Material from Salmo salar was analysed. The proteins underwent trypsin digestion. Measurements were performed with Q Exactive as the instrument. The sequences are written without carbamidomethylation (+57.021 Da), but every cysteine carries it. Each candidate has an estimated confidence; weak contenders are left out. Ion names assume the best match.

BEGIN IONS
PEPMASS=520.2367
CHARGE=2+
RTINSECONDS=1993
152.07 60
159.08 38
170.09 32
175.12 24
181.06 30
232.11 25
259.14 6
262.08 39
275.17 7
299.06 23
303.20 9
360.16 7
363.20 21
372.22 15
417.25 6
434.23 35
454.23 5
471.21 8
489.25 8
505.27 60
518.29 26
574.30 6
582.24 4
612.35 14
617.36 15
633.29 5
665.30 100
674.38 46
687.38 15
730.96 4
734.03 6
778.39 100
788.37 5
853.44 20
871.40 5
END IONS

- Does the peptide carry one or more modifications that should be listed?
  Yes, oxidation on M2.

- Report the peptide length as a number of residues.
  It contains 9 residues.

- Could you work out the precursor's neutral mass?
  Mass (neutral) 1038.459 Da, computed as (m/z − 1.00728) × 2.

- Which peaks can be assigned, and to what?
  y(1) = 175.12 | y(3) = 363.20 | y(4) = 434.23 | y(5) = 505.27 | y(6) = 665.30 | y(7) = 778.39 | b(2) = 262.08 | y(2)-NH3 = 259.14 | AS internal = 159.08

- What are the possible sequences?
  NM(ox)LCAASTR (very strong)

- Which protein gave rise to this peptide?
  trypsin (LOC101448046, M4V2E4), residues 157 to 165.

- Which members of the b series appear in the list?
  b2.

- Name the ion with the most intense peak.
  The identity of the m/z 665.30 peak is y(6): the last 6 residues (CAASTR), charge 1+.